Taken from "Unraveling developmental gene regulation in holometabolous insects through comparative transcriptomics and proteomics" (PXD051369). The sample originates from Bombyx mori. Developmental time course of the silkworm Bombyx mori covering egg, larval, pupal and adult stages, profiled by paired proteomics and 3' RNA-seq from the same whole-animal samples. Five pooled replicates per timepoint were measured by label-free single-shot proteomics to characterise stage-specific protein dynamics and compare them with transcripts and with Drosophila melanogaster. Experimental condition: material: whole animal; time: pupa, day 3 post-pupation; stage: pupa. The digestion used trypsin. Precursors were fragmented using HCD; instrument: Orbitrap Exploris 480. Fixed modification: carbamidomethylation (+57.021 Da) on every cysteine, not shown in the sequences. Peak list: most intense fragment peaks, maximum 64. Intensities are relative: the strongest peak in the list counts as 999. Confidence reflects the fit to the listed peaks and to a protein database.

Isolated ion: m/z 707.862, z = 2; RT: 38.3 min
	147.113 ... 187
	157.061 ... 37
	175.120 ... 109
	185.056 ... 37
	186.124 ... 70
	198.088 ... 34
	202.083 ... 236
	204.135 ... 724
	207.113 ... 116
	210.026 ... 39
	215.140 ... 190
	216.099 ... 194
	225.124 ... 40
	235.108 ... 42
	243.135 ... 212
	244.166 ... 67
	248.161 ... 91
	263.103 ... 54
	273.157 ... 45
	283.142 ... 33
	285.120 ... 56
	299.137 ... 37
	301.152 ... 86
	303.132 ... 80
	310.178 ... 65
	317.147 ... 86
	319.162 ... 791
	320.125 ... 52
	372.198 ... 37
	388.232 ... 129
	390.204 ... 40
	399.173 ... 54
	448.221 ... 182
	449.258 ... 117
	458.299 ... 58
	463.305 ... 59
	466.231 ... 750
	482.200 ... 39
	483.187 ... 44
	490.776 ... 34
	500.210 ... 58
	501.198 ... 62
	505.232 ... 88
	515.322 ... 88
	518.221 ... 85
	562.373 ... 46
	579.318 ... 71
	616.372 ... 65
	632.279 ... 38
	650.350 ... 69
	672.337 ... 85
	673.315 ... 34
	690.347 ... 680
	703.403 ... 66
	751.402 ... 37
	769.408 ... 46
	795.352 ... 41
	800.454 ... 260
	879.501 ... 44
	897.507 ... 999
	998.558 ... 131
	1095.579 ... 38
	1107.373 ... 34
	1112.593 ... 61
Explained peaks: {"147.113": "y1", "185.056": "b2-NH3", "202.083": "b2", "248.161": "y2", "285.120": "b3-H2O", "299.137": "TNT-H2O internal", "303.132": "b3", "317.147": "TNT internal", "449.258": "y9²⁺", "458.299": "y4", "490.776": "y10-H2O²⁺", "500.210": "b5-H2O", "501.198": "b5-NH3", "515.322": "y5", "518.221": "b5", "616.372": "y6", "703.403": "y7", "800.454": "y8", "879.501": "y9-H2O", "897.507": "y9", "998.558": "y10", "1095.579": "y11-NH3", "1112.593": "y11"}
Peptide call: SNTNTPPSTGPITK (99%)
Monoisotopic mass: 1413.7100 Da | Explained intensity: 35% | Bond coverage: 11 of 13 | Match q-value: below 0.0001 | Measured neutral mass: 1413.709 Da